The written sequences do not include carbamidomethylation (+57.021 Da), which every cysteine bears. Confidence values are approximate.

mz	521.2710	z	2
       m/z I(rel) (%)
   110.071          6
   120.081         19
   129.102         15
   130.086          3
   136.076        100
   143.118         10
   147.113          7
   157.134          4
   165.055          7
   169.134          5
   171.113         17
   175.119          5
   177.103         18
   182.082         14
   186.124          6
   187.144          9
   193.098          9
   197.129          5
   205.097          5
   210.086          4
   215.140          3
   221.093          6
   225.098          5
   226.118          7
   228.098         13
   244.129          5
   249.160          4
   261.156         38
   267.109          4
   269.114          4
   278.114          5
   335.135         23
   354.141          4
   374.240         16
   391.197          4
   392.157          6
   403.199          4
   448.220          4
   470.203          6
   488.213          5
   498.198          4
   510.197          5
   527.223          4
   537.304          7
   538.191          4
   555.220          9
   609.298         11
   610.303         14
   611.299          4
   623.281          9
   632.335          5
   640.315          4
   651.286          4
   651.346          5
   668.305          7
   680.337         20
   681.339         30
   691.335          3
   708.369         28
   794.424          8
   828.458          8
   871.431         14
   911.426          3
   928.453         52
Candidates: {"IGYGNYINK": "99%"}
Mods: none | Molecular formula: C48H72N12O14 | Calculated mass: 1040.5291 Da | Mass error: -1.6 ppm | Bond coverage: 8 of 8 | Protein match: Serine-repeat antigen protein 6 (SERA6, Q9TY96) | Measured neutral mass: 1040.527 Da | Order not shown by the fragments: none
Fragment annotation:
147.113	y1
261.156	y2
374.240	y3
537.304	y4
651.346	y5
708.369	y6
871.431	y7
928.453	y8
171.113	b2
391.197	b4
668.305	b6
129.102	y1-H2O
130.086	y1-NH3
244.129	y2-NH3
691.335	y6-NH3
911.426	y8-NH3
488.213	b5-NH3
143.118	a2
193.098	internal GY-CO
221.093	internal GY
278.114	internal NY
335.135	internal YGN
392.157	internal GYGN
448.220	internal GNYI
498.198	internal YGNY
136.076	Imm-Y

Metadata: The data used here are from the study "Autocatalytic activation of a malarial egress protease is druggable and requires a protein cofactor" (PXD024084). organism=Plasmodium falciparum 3D7. Recorded for this sample: material: schizonts (in human erythrocytes); extract: anti-HA immunoprecipitate, SDS-PAGE gel band; fraction: gel band B. The enzyme used for digestion was trypsin. Acquisition details: instrument Orbitrap Fusion Lumos, fragmentation HCD.